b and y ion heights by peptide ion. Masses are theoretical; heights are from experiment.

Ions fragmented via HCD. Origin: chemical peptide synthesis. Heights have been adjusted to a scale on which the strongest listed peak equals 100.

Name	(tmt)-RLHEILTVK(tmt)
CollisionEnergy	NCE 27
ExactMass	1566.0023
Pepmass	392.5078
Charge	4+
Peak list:
> 238.176;3 y2(2+)
> 255.824;1 b4(3+)
> 293.518;1 b5(3+)
> 318.711;3 b3(2+)
> 364.896;5 b7(3+)
> 376.276;100 y1
> 383.232;36 b4(2+)
> 439.774;59 b5(2+)
> 475.344;30 y2
> 496.316;59 b6(2+)
> 546.840;33 b7(2+)
> 576.392;9 y3
> 765.457;1 b4

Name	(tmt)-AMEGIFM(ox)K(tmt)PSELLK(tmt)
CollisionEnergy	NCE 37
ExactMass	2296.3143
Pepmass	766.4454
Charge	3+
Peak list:
> 301.207;35 b1
> 376.276;53 y1
> 432.248;23 b2
> 458.289;3 y6(2+)
> 489.360;26 y2
> 561.290;34 b3
> 602.444;25 y3
> 618.312;28 b4
> 636.918;23 y7(2+)
> 691.882;18 b8(2+)
> 710.436;3 y8(2+)
> 783.970;5 y9(2+)
> 818.518;12 y5
> 848.446;8 b11(2+)
> 869.023;8 y11(2+)
> 878.464;22 b6
> 904.988;6 b12(2+)
> 915.571;100 y6
> 933.544;4 y12(2+)
> 999.064;4 y13(2+)
> 1025.500;4 b7
> 1272.829;4 y7
> 1922.053;2 b13

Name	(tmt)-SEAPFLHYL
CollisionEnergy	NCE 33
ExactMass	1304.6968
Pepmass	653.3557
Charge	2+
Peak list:
> 295.165;7 y2
> 317.202;1 b1
> 432.224;20 y3
> 446.245;5 b2
> 506.277;73 b7(2+)
> 517.282;18 b3
> 545.308;3 y4
> 587.808;18 b8(2+)
> 614.335;2 b4
> 761.403;48 b5
> 874.487;100 b6
> 1011.546;3 b7

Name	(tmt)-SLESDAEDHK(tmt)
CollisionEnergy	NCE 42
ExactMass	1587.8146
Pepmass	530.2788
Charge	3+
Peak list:
> 257.171;56 y2(2+)
> 314.684;23 y3(2+)
> 317.202;17 b1
> 376.276;100 y1
> 379.206;4 y4(2+)
> 414.724;11 y5(2+)
> 430.286;29 b2
> 472.238;2 y6(2+)
> 513.335;54 y2
> 515.754;3 y7(2+)
> 559.329;32 b3
> 607.280;2 b9(2+)
> 628.362;25 y3
> 646.361;14 b4
> 757.404;7 y4
> 761.388;90 b5
> 828.441;3 y5
> 832.425;18 b6
> 943.468;2 y6
> 961.468;6 b7
> 1030.500;2 y7
> 1076.495;13 b8

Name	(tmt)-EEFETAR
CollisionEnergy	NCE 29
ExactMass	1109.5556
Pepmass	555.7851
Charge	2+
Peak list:
> 175.119;79 y1
> 246.156;4 y2
> 347.204;69 y3
> 359.213;18 b1
> 476.246;4 y4
> 488.255;33 b2
> 623.315;30 y5
> 635.324;23 b3
> 752.357;32 y6
> 764.366;100 b4
> 865.414;49 b5
> 936.451;68 b6

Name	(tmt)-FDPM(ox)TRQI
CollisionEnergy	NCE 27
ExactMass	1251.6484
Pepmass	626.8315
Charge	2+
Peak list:
> 260.160;2 y2
> 377.239;4 b1
> 416.262;2 y3
> 492.266;100 b2
> 497.255;13 b6(2+)
> 561.284;7 b7(2+)
> 736.354;2 b4
> 761.397;68 y6
> 837.401;2 b5
> 876.424;2 y7

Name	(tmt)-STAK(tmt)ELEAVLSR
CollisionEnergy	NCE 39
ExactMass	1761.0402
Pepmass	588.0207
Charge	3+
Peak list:
> 175.119;50 y1
> 317.202;14 b1
> 423.776;7 b4(2+)
> 474.303;14 y4
> 488.297;36 b5(2+)
> 544.839;21 b6(2+)
> 545.341;29 y5
> 609.361;79 b7(2+)
> 644.879;100 b8(2+)
> 672.906;7 y10(2+)
> 674.383;7 y6
> 694.414;57 b9(2+)
> 723.430;14 y11(2+)
> 750.956;14 b10(2+)
> 787.467;14 y7
> 794.472;14 b11(2+)

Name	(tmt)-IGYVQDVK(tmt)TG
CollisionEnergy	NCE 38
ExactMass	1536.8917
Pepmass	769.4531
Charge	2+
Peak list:
> 343.254;83 b1
> 400.276;58 b2
> 534.345;64 y3
> 563.339;75 b3
> 633.413;100 y4
> 662.407;40 b4
> 681.413;31 b8(2+)
> 731.937;9 b9(2+)
> 748.440;28 y5
> 790.466;21 b5
> 876.499;30 y6
> 905.493;86 b6
> 975.567;21 y7
> 1004.561;18 b7
> 1138.631;9 y8
> 1195.652;36 y9

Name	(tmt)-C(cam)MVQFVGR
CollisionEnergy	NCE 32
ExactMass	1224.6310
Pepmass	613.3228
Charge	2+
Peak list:
> 175.119;58 y1
> 232.140;12 y2
> 331.209;7 y3
> 390.201;34 b1
> 478.277;12 y4
> 521.241;32 b2
> 606.336;18 y5
> 620.310;48 b3
> 705.404;21 y6
> 748.368;100 b4
> 836.445;41 y7
> 895.437;70 b5
> 994.505;32 b6
> 1051.527;29 b7

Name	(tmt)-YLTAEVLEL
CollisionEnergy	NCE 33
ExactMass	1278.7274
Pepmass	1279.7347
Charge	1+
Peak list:
> 393.234;31 b1
> 506.318;30 b2
> 607.365;32 b3
> 678.402;26 b4
> 807.445;100 b5
> 906.513;59 b6
> 1019.597;31 b7
> 1148.640;21 b8